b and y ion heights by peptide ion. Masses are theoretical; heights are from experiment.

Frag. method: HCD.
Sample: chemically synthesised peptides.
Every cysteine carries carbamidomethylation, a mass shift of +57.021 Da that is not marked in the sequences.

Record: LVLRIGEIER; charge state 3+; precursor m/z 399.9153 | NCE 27
175.119 4 y1
213.160 4 b2
417.246 2 y3
436.751 3 y7^2
493.293 100 y8^2
542.827 50 y9^2
603.310 2 y5
716.394 3 y6

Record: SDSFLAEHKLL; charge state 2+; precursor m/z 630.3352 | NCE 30
132.102 9 y1
203.066 73 b2
245.186 30 y2
290.098 68 b3
373.281 45 y3
412.255 16 y7^2
437.167 38 b4
485.790 19 y8^2
510.340 45 y4
529.306 76 y9^2
550.251 21 b5
564.788 55 b10^2
586.819 12 y10^2
639.382 30 y5
710.420 100 y6
750.330 5 b7
823.504 65 y7
887.389 14 b8
970.572 24 y8
1015.484 37 b9
1057.604 25 y9
1128.568 5 b10

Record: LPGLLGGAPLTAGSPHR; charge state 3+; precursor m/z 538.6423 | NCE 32
175.119 21 y1
205.119 5 y3^2
211.144 18 b2
268.166 19 b3
312.664 4 y6^2
363.188 10 y7^2
381.250 16 b4
409.231 26 y3
468.257 10 y9^2
494.334 3 b5
496.263 11 y4
532.286 3 y11^2
553.284 85 y5
608.377 4 b7
624.321 61 y6
679.414 100 b8
702.391 4 y15^2
725.369 78 y7
750.918 4 y16^2
776.466 5 b9
838.453 12 y8
889.551 20 b10
935.506 12 y9

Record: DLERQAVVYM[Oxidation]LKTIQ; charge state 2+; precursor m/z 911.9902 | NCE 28
147.076 12 y1
229.118 2 b2
260.160 4 y2
361.208 2 y3
456.251 2 b8^2
489.303 6 y4
514.262 1 b4
537.783 4 b9^2
602.387 2 y5
611.300 5 b10^2
642.321 1 b5
667.842 1 b11^2
713.358 2 b6
731.890 3 b12^2
733.413 2 y12^2
749.423 2 y6
782.414 26 b13^2
797.935 7 y13^2
812.426 11 b7
838.956 15 b14^2
854.477 5 y14^2
911.495 49 b8
912.486 100 y7
1011.554 2 y8
1074.558 9 b9
1221.593 8 b10
1334.677 9 b11
1462.772 1 b12

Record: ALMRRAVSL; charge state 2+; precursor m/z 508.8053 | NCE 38
132.102 64 y1
185.128 55 b2
219.134 100 y2
314.689 55 b5^2
350.208 36 b6^2
399.742 27 b7^2
443.258 91 b8^2
472.270 9 b4
545.341 18 y5

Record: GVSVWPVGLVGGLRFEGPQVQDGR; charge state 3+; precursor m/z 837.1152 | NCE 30
157.097 4 b2
175.119 1 y1
232.140 12 y2
244.129 6 b3
343.198 3 b4
529.277 5 b5
758.387 6 y14^2
807.921 5 y15^2
856.427 4 y8
864.463 2 y16^2
892.974 12 y17^2
942.508 6 y18^2
991.034 100 y19^2
1084.074 30 y20^2
1133.608 3 y21^2
1177.124 4 y22^2

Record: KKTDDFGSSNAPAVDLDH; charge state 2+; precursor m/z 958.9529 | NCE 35
156.077 100 y1
257.197 14 b2
271.104 51 y2
358.245 4 b3
384.188 24 y3
473.272 9 b4
499.215 36 y4
576.270 2 b11^2
588.299 14 b5
598.283 14 y5
624.796 3 b12^2
660.315 4 b13^2
669.320 5 y6
709.849 2 b14^2
735.367 8 b6
766.373 46 y7
767.363 10 b15^2
792.389 4 b7
837.410 9 y8
879.421 4 b8
881.418 2 b17^2
894.905 4 y17^2
951.453 4 y9
966.453 3 b9
1038.485 4 y10
1080.496 6 b10
1125.517 3 y11
1151.533 20 b11
1182.539 7 y12
1319.623 3 b13
1329.607 3 y13
1418.691 2 b14

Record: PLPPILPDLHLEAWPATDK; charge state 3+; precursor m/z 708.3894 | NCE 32
147.113 14 y1
211.144 71 b2
262.140 18 y2
308.197 21 b3
363.187 21 y3
434.225 6 y4
518.334 2 b5
531.277 100 y5
584.293 24 y10^2
640.835 59 y11^2
717.357 24 y6
746.875 58 y13^2
788.394 27 y7
803.417 41 y14^2
859.959 8 y15^2
908.486 33 y16^2
917.436 39 y8
957.012 36 y17^2
1030.520 44 y9
1167.579 9 y10
1280.663 5 y11
1395.690 2 y12
1492.743 21 y13
1605.827 2 y14

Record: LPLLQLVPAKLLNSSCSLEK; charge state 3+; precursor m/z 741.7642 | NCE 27
147.113 10 y1
211.144 51 b2
276.155 7 y2
324.228 54 b3
389.239 3 y3
437.312 23 b4
476.271 5 y4
519.250 1 y9^2
537.358 9 b10^2
565.371 36 b5
575.792 3 y10^2
593.900 19 b11^2
636.302 5 y5
639.840 9 y11^2
650.442 12 b12^2
675.358 2 y12^2
678.455 23 b6
707.463 1 b13^2
723.334 15 y6
723.885 100 y13^2
750.979 2 b14^2
773.419 58 y14^2
777.523 49 b7
810.366 25 y7
829.961 48 y15^2
893.990 62 y16^2
924.409 54 y8
945.613 10 b9
950.532 59 y17^2
1007.074 40 y18^2
1037.493 38 y9
1055.601 13 y19^2
1073.708 4 b10
1150.577 21 y10
1186.792 3 b11
1278.672 3 y11
1446.762 27 y13

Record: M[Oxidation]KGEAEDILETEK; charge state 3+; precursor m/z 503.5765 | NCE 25
147.113 3 y1
267.123 2 b5^2
276.138 3 b2
276.155 3 y2
310.169 10 y5^2
331.644 8 b6^2
366.711 7 y6^2
377.203 13 y3
389.158 24 b7^2
424.224 1 y7^2
445.700 5 b8^2
462.202 5 b4
502.242 2 b9^2
506.246 41 y4
533.239 13 b5
619.330 100 y5
662.281 10 b6
732.414 15 y6
777.308 66 b7
847.441 23 y7
890.392 17 b8

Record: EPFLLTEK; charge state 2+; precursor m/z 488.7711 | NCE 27
147.113 12 y1
276.155 12 y2
375.723 17 y6^2
377.203 81 y3
424.250 12 y7^2
490.287 100 y4
603.371 35 y5
750.440 34 y6

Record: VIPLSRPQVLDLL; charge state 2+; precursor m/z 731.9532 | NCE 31
132.102 15 y1
213.160 34 b2
245.186 36 y2
360.213 4 y3
446.274 17 b8^2
473.297 2 y4
625.877 49 y11^2
666.430 6 b6
797.477 6 y7
891.541 26 b8
990.609 4 b9
1040.610 19 y9
1103.693 6 b10
1153.694 9 y10
1218.720 19 b11
1250.747 100 y11

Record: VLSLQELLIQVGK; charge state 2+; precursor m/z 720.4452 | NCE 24
147.113 6 y1
204.134 51 y2
213.160 69 b2
300.192 37 b3
303.203 28 y3
413.276 6 b4
431.261 56 y4
514.311 13 y9^2
541.334 12 b5
544.345 47 y5
570.853 7 y10^2
614.369 11 y11^2
657.429 38 y6
670.377 12 b6
670.911 9 y12^2
770.513 39 y7
783.461 17 b7
896.545 19 b8
899.556 65 y8
1009.629 16 b9
1027.615 75 y9
1137.688 7 b10
1140.699 22 y10
1227.731 100 y11
1236.756 11 b11
1293.778 1 b12
1340.815 2 y12

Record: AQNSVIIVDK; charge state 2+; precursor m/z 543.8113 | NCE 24
147.113 2 y1
200.103 48 b2
262.140 8 y2
314.146 6 b3
361.208 10 y3
401.178 4 b4
474.292 11 y4
500.246 3 b5
508.293 8 y9^2
587.376 18 y5
613.330 3 b6
686.445 12 y6
726.414 2 b7
773.477 19 y7
825.483 2 b8
887.520 100 y8